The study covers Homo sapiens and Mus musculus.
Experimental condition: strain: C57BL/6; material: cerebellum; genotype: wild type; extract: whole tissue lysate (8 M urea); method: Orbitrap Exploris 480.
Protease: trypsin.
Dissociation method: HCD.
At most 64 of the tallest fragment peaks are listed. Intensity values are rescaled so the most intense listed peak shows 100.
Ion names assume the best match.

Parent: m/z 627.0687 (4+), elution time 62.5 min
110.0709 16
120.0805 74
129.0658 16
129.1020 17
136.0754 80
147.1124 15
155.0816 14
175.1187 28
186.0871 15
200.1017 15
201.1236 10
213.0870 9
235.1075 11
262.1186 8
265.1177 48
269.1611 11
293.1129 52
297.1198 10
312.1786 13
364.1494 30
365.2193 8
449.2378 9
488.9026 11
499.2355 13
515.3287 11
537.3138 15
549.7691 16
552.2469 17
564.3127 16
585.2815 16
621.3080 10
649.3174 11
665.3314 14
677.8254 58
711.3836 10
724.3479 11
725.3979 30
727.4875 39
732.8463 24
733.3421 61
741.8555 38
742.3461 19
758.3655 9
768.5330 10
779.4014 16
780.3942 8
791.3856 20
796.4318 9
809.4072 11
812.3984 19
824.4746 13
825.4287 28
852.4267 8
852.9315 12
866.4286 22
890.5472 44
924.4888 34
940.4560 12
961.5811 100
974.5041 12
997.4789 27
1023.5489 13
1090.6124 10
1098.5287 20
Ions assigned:
ion	m/z
imm(H)	110.0709
imm(F)	120.0805
b2	129.0658
internal PG	155.0816
y1	175.1187
internal QG	186.0871
b3	200.1017
internal FN	262.1186
y2	312.1786
internal PPGL	365.2193
y3	449.2378
y8 2+	499.2355
y9 2+	549.7691
y4	552.2469
b7	564.3127
y10 2+	585.2815
y12 2+	649.3174
y5	665.3314
y13 2+	677.8254
b8	711.3836
y14-H2O 2+	732.8463
y14-NH3 2+	733.3421
y14 2+	741.8555
y15 2+	791.3856
y6	812.3984
b9	825.4287
b10	924.4888
y7	940.4560
y8	997.4789
b11	1023.5489
y9	1098.5287
Candidate: AGAPPGLFNVVQGGAATGQFLCHHR (99%)
Mods: none
Chemical formula: C111H169N35O30S
Explained intensity: 49%
Cleavages seen: 19 of 24
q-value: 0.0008
Protein: 4-trimethylaminobutyraldehyde dehydrogenase (Aldh9a1, Q9JLJ2)
Protein positions: 199-223
Taxon: Mus musculus
Neutral mass: 2504.246 Da
Residues the ladder does not order: A1-G2, P4-L7, G14-A15